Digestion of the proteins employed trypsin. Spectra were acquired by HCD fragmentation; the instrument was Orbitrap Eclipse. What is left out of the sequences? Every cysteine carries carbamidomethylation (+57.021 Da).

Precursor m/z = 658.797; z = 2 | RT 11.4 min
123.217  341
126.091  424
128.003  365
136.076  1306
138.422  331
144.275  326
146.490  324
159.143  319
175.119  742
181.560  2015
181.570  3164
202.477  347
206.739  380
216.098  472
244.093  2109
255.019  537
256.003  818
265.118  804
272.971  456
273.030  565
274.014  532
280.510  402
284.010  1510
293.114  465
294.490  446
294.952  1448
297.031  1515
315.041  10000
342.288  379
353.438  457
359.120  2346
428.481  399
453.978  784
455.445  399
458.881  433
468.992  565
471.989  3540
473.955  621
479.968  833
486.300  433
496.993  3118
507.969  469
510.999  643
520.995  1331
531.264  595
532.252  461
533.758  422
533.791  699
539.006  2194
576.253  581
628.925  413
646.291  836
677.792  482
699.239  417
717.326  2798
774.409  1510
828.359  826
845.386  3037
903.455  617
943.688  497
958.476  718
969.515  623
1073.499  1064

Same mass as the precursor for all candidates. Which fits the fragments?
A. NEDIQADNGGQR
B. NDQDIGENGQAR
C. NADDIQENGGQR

NEDIQADNGGQR, candidate A.

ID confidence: 99%
Peak labels:
175.119  y1
216.098  a2
244.093  b2
359.120  b3
531.264  y5
646.291  y6
717.326  y7
828.359  y8-NH3
845.386  y8
958.476  y9
1073.499  y10